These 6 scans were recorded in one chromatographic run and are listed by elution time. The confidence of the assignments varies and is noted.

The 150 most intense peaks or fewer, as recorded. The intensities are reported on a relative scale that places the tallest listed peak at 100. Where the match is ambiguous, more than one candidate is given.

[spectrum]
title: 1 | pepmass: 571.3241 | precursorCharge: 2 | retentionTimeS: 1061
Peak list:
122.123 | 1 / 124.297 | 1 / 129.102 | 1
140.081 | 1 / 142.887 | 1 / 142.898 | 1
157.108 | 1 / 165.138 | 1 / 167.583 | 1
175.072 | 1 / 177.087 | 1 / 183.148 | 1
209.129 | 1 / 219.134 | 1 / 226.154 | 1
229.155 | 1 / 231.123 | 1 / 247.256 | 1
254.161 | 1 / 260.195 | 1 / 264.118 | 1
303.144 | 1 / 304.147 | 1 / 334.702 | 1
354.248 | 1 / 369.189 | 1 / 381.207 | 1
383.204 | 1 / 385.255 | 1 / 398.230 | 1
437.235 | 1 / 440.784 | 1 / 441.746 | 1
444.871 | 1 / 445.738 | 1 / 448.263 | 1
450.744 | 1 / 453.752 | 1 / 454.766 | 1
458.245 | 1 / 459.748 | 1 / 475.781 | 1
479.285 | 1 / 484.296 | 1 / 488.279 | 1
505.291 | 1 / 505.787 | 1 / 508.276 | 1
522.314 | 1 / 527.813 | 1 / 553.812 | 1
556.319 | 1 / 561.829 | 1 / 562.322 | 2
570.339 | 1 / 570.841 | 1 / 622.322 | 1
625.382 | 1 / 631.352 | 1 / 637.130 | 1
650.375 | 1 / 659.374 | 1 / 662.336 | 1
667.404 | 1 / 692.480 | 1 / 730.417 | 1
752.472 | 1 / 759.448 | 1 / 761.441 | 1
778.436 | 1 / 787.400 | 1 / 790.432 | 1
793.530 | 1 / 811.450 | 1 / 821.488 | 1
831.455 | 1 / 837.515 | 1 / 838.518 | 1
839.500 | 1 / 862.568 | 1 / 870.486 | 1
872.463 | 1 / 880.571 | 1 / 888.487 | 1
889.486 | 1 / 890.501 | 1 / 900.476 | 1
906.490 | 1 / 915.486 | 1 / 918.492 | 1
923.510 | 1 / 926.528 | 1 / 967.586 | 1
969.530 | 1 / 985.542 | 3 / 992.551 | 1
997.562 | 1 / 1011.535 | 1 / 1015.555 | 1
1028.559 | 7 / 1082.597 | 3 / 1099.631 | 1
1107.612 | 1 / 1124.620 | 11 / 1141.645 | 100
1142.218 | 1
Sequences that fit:
  RPEKRQQSL, probability 0.90
Annotation:
* 219.134 = y2
* 254.161 = b2
* 383.204 = b3
* 398.230 = b6++
* 453.752 = b7-NH3++
* 505.787 = b8++
* 562.322 = precursor-H2O++
* 631.352 = y5
* 650.375 = b5-NH3
* 667.404 = b5
* 759.448 = y6
* 778.436 = b6-NH3
* 870.486 = y7-H2O
* 888.487 = y7
* 889.486 = y7 isotope
* 906.490 = b7-NH3
* 923.510 = b7
* 985.542 = y8
* 992.551 = b8-H2O
* 1141.645 = precursor

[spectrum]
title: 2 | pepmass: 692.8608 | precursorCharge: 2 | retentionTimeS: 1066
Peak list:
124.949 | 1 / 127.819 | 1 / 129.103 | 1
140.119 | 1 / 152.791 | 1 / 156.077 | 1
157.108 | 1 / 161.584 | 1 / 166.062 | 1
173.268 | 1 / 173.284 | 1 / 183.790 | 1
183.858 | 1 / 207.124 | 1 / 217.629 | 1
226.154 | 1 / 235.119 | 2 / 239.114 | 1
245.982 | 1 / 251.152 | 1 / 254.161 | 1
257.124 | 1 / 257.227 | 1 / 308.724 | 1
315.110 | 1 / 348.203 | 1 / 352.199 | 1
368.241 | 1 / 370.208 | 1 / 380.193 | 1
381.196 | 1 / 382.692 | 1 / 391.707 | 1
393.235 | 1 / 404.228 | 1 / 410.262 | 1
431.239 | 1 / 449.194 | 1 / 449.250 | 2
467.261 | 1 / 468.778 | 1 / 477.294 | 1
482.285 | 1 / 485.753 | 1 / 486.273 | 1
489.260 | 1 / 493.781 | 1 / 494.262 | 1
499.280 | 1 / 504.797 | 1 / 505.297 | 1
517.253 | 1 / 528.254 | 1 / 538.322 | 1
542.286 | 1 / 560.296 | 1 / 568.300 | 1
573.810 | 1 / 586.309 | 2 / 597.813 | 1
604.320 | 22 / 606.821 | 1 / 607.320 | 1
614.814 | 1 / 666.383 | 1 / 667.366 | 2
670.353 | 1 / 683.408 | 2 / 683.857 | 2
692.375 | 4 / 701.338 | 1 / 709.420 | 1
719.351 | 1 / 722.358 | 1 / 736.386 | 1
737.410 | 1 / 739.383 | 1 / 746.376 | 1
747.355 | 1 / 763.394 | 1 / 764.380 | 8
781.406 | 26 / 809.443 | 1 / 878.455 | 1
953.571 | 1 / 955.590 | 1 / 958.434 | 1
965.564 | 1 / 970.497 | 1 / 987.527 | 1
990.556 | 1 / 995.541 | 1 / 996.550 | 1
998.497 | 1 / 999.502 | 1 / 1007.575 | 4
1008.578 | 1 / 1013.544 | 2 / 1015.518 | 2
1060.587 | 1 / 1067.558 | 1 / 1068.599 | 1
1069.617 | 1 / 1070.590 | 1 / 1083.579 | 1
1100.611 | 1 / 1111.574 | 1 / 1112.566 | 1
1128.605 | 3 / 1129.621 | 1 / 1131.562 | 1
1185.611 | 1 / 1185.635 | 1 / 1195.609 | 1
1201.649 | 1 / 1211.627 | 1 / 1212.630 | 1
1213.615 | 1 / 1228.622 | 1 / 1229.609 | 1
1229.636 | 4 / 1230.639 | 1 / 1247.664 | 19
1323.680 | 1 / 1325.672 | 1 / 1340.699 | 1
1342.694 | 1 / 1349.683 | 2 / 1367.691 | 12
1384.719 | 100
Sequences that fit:
  RPRQQDPHLTH, probability 0.90
Annotation:
* 156.077 = y1
* 239.114 = y2-H2O
* 254.161 = b2
* 257.124 = y2
* 348.203 = internal PHL
* 352.199 = y3-H2O
* 370.208 = y3
* 382.692 = b6-NH3++
* 393.235 = b3-NH3
* 410.262 = b3
* 449.250 = internal PHLT
* 489.260 = y4-H2O
* 528.254 = internal RQQD
* 538.322 = b4
* 586.309 = y5-H2O
* 604.320 = y5
* 606.821 = b10-NH3++
* 607.320 = b10-NH3++ isotope
* 614.814 = y10++
* 666.383 = b5
* 683.857 = precursor-H2O++
* 701.338 = y6-H2O
* 719.351 = y6
* 722.358 = internal PRQQDP
* 763.394 = b6-H2O
* 764.380 = b6-NH3
* 781.406 = b6
* 878.455 = b7
* 958.434 = y8-NH3
* 987.527 = a8
* 998.497 = b8-NH3
* 999.502 = b8-NH3 isotope
* 1015.518 = b8
* 1100.611 = a9
* 1111.574 = b9-NH3
* 1128.605 = b9
* 1131.562 = y9
* 1228.622 = y10
* 1384.719 = precursor

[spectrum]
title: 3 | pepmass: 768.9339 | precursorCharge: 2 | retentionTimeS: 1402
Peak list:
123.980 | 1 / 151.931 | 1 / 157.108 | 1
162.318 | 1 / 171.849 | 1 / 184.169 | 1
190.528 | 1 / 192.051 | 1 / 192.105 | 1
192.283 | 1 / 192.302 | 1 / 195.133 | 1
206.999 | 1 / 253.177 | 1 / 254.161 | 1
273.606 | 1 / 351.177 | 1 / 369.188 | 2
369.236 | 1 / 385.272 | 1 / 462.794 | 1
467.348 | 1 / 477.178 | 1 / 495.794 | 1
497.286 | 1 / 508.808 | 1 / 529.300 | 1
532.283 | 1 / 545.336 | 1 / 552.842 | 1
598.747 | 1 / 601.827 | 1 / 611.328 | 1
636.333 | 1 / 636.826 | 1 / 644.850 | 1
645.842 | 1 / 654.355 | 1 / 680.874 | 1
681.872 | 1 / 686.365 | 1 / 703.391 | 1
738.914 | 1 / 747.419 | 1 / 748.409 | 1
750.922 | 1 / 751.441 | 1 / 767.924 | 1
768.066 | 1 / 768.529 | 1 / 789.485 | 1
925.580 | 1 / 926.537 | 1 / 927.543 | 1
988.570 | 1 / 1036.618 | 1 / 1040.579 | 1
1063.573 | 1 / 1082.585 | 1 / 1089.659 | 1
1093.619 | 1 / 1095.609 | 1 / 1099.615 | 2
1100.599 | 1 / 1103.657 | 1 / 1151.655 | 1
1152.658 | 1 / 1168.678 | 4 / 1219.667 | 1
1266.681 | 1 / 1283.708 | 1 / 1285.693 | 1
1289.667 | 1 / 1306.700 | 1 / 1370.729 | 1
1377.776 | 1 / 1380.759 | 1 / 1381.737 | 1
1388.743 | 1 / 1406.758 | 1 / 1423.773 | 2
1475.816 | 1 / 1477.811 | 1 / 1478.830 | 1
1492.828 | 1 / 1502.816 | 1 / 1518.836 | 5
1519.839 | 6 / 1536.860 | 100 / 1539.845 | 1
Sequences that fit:
  RPDKNHTTIRSVL, probability 0.60
  anything else, probability 0.40
Annotation:
* 254.161 = b2
* 351.177 = b3-H2O
* 369.188 = b3
* 497.286 = b4
* 532.283 = b9++
* 601.827 = b10-NH3++
* 611.328 = b5
* 644.850 = b11-H2O++
* 703.391 = b12++
* 789.485 = y7
* 926.537 = y8
* 927.543 = y8 isotope
* 1040.579 = y9
* 1063.573 = b9
* 1151.655 = y10-NH3
* 1152.658 = y10-NH3 isotope
* 1168.678 = y10
* 1219.667 = b10
* 1266.681 = y11-NH3
* 1283.708 = y11
* 1289.667 = b11-NH3
* 1306.700 = b11
* 1380.759 = y12
* 1388.743 = b12-NH3
* 1536.860 = precursor

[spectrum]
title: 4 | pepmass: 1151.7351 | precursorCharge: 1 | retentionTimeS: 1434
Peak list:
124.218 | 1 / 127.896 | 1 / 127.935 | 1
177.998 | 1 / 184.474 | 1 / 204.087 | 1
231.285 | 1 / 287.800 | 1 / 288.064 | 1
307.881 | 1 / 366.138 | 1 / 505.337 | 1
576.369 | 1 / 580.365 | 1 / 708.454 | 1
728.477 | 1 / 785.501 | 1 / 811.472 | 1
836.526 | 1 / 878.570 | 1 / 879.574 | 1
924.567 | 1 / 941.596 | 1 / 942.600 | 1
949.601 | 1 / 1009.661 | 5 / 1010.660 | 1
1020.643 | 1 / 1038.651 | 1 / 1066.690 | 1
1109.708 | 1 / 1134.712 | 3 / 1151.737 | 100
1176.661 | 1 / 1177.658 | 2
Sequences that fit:
  LPRGRKQLAL, probability 0.99
Annotation:
* 580.365 = b5
* 708.454 = b6
* 728.477 = y6
* 785.501 = y7
* 836.526 = b7
* 924.567 = y8-NH3
* 941.596 = y8
* 942.600 = y8 isotope
* 949.601 = b8
* 1020.643 = b9
* 1038.651 = y9
* 1134.712 = precursor-NH3
* 1151.737 = precursor

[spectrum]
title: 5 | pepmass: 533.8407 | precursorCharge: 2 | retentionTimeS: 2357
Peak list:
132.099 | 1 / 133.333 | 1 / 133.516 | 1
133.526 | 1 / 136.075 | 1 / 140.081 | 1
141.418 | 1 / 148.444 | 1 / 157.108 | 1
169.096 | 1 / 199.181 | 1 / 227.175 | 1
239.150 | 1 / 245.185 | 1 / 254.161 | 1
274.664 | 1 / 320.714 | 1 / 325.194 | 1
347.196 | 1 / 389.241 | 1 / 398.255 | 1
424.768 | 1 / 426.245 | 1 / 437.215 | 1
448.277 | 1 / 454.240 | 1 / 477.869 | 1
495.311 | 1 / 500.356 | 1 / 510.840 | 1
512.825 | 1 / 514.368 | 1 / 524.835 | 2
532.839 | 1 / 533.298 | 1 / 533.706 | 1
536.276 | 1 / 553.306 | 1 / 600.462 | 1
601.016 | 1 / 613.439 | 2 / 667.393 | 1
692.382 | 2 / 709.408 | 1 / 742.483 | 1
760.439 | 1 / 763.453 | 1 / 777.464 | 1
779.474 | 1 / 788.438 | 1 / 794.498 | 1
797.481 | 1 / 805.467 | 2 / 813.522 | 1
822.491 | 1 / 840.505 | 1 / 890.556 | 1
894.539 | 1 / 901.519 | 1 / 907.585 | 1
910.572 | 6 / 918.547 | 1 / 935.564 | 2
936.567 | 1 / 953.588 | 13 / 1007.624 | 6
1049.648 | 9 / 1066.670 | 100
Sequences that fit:
  RPAEVRLLI, probability 0.90
Annotation:
* 132.099 = y1
* 227.175 = y2-H2O
* 245.185 = y2
* 254.161 = b2
* 325.194 = b3
* 398.255 = y7-H2O++
* 426.245 = a4
* 437.215 = b4-NH3
* 454.240 = b4
* 514.368 = y4
* 524.835 = precursor-H2O++
* 553.306 = b5
* 613.439 = y5
* 692.382 = b6-NH3
* 709.408 = b6
* 742.483 = y6
* 794.498 = a7
* 805.467 = b7-NH3
* 813.522 = y7
* 822.491 = b7
* 910.572 = y8
* 918.547 = b8-NH3
* 1066.670 = precursor

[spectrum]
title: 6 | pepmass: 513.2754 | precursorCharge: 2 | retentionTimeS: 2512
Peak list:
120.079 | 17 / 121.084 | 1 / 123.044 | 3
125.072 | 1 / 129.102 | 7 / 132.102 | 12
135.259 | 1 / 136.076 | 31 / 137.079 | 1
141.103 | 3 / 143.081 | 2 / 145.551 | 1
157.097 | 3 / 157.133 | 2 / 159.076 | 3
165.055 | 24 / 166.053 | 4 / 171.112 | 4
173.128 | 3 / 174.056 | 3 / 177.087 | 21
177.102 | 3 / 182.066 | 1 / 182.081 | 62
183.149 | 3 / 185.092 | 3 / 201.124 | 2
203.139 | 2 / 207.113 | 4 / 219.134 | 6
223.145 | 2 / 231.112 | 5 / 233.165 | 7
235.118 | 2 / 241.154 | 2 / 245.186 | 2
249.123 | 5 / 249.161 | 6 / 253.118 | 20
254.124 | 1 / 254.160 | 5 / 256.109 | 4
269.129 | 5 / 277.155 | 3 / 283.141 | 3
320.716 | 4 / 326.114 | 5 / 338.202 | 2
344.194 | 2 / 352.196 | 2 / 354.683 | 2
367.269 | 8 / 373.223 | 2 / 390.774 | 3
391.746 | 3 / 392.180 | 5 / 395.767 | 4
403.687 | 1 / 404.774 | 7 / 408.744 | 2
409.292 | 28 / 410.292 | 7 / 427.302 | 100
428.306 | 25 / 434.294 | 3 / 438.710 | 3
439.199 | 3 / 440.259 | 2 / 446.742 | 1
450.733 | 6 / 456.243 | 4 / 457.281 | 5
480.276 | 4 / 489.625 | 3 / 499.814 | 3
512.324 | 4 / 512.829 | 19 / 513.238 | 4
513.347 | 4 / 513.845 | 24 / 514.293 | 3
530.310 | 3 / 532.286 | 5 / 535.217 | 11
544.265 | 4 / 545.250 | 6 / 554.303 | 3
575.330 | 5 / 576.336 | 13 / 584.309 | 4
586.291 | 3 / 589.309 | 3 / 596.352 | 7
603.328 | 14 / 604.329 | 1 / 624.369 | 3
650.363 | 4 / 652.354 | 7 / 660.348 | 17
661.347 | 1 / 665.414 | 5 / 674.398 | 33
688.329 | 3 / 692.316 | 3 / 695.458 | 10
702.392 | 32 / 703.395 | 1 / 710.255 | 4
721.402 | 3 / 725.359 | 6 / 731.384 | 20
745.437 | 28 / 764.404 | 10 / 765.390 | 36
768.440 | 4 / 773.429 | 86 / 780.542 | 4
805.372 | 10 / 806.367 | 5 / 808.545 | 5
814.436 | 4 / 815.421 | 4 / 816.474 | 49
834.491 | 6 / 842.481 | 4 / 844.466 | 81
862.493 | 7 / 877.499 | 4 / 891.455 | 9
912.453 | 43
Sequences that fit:
  IFDRAVAAY, probability 0.99
Annotation:
* 120.079 = imm F
* 136.076 = imm Y
* 137.079 = imm Y isotope
* 182.081 = y1
* 233.165 = a2
* 253.118 = y2
* 254.124 = y2 isotope
* 532.286 = b4
* 575.330 = a5
* 586.291 = b5-NH3
* 603.328 = b5
* 604.329 = b5 isotope
* 650.363 = y6
* 674.398 = a6
* 702.392 = b6
* 703.395 = b6 isotope
* 745.437 = a7
* 765.390 = y7
* 773.429 = b7
* 816.474 = a8
* 844.466 = b8
* 912.453 = y8

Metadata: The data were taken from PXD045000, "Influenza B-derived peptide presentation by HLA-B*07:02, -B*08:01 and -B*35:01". Sample organism: Homo sapiens. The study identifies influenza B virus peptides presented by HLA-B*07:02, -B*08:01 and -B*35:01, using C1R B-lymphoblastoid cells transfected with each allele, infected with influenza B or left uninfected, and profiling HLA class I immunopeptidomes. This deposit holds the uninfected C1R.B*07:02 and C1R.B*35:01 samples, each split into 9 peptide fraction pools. Sample conditions: strain: C1R.B*07:02; material: B-lymphoblastoid cells; genotype: transfected with HLA-B*07:02; treatment: uninfected; extract: HLA class I peptides immunopurified with W6/32 antibody; fraction: pool 5. Measurement was carried out with no protease digestion. Data acquired on Q Exactive.